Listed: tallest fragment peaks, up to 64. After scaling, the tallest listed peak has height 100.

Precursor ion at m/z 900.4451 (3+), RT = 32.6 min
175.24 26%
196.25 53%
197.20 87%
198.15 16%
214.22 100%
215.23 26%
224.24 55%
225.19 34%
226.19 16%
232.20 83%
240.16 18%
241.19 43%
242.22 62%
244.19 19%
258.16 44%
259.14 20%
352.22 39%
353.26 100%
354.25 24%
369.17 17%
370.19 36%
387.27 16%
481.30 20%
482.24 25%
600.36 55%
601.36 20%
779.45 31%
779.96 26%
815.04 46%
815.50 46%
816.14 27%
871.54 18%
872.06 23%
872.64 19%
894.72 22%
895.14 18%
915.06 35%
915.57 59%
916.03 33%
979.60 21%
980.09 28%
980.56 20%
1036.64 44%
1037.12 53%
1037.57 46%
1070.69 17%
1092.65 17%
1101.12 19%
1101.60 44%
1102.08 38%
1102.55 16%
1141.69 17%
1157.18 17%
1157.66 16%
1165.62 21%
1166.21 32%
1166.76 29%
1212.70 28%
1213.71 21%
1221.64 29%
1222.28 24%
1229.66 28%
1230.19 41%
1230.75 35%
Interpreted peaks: y1+ = 175.24, y2+ = 232.20, y6+ = 600.36, y15++ = 779.45, y16++ = 815.04, y18++ = 915.06, y19++ = 979.60, y20++ = 1036.64, y21++ = 1101.12, y22++ = 1165.62, b2+ = 242.22, b3+ = 370.19, y11-NH3+ = 1141.69, b3-H2O+ = 352.22, b4-H2O+ = 481.30, b4-NH3+ = 482.24, a2+ or y2-H2O+ = 214.22, y17++ or b7+ = 871.54, b11-NH3+ or y12-NH3+ = 1212.70, precursor-H2O+++ = 894.72, y6+ isotope = 601.36
Proposed sequence: QLQEENESLASQLAATTERPAAEGR, almost certain
Modifications: none | Formula: C110H183N35O44 | Monoisotopic mass: 2698.3158 Da | Precursor mass error: -0.9 ppm | Intensity explained: 36% | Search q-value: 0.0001 | From protein: Kinectin isoform X1 (LOC409414, A0A7M7L2R2) | Residues: 782-806 | Taxon: Apis mellifera | Neutral mass: 2698.313 Da | Order not shown by the fragments: Q1-L2, S8-L9, S11-R19, P20-E23

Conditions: The sample analysed here came from Apis mellifera. The sample: material: hemocytes; extract: cell-surface tryptic shaving peptides. The protease here was trypsin. Data were collected with HCD fragmentation on Orbitrap Exploris 240. Low-resolution MS/MS; allow 0.5 m/z on fragment masses.